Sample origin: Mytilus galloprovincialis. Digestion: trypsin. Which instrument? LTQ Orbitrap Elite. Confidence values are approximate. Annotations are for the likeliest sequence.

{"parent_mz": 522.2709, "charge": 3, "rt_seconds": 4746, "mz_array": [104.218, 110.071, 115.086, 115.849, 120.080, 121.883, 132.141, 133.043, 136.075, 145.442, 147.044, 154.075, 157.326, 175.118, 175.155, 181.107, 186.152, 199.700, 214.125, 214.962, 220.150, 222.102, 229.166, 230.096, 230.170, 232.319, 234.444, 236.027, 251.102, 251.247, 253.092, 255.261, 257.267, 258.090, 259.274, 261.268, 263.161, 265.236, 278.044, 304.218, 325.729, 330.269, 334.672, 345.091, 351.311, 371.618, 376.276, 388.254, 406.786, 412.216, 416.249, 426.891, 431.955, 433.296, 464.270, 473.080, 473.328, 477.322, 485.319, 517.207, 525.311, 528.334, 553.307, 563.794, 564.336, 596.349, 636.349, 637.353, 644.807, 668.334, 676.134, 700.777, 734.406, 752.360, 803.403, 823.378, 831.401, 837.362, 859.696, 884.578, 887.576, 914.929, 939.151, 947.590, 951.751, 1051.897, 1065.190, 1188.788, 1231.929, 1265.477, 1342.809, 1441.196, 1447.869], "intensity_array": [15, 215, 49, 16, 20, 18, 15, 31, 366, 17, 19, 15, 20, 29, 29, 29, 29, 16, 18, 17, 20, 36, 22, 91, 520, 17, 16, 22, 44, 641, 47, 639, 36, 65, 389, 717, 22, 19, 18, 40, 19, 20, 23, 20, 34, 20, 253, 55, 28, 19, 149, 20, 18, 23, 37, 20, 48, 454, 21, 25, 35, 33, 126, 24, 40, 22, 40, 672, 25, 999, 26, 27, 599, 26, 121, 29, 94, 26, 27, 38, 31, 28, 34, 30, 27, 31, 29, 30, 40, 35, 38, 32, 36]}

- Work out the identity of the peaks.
  376.276 -> y1, 477.322 -> y2, 637.353 -> y3, 734.406 -> y4, 416.249 -> b1, 553.307 -> b2, 668.334 -> b3, 334.672 -> b3(2+), 831.401 -> b4, 388.254 -> a1, 525.311 -> a2, 803.403 -> a4, 230.096 -> PC[+57.0215]-28 internal, 253.092 -> HD internal, 258.090 -> PC[+57.0215] internal, 110.071 -> immonium H, 133.043 -> immonium C(cam), 136.075 -> immonium Y, 230.170 -> whole tag

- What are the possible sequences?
  [+229.1629]-WHDYPC[+57.0215]TK[+229.1629]
Confidence: 99%

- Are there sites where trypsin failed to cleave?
  It has none.